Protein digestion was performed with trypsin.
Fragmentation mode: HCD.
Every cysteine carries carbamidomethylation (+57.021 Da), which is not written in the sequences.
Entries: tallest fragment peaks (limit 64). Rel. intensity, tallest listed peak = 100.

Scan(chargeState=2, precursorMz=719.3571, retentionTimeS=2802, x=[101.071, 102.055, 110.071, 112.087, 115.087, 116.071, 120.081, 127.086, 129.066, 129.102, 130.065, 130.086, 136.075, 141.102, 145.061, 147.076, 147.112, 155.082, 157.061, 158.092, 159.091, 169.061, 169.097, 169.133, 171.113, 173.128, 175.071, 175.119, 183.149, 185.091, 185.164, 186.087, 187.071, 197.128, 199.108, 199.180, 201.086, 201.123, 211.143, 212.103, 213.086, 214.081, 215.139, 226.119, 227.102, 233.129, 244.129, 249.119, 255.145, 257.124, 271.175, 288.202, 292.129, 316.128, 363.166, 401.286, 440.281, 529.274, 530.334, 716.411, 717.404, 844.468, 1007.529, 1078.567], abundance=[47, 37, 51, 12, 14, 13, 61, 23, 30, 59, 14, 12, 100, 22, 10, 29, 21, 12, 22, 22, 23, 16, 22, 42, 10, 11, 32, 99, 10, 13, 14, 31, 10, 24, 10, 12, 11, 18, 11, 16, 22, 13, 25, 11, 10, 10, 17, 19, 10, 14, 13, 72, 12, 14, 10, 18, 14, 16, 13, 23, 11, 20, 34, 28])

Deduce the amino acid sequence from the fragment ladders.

Precursor m/z 719.3571 at 2+ works out to 1436.700 Da neutral mass.

y series, C-terminal residue first, counted from water plus a proton (19.018):
y1 175.119: +156.101 = R
y2 288.202: +113.083 = L/I
y3 401.286: +113.084 = L/I
y4 530.334: +129.048 = E
y5 716.411: +186.077 = W
y6 844.468: +128.057 = Q
y7 1007.529: +163.061 = Y
y8 1078.567: +71.038 = A
Delta mass, final y ion to intact peptide (MH+): 359.14 = residues not identified by this step

So far the sequence reads [359.14 Da]AYQWELLR, with masses in place of the unread parts. Each L may be isoleucine.

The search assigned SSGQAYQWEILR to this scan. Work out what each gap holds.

The gap of 359.14 is SSGQ, calculated 359.144.
Calculated mass 1436.705 Da; observed 1436.700 Da.

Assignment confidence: 99%
Ions assigned:
  175.119 y(1)
  288.202 y(2)
  401.286 y(3)
  530.334 y(4)
  716.411 y(5)
  844.468 y(6)
  1007.529 y(7)
  1078.567 y(8)
  175.071 b(2)
  158.092 y(1)-17
  271.175 y(2)-17
  157.061 b(2)-18
  214.081 b(3)-18
  147.076 a(2)
  257.124 int. GQA
  363.166 int. QAY
  101.071 Imm-Q
  102.055 Imm-E
  112.087 Imm-R-17
  136.075 Imm-Y
  159.091 Imm-W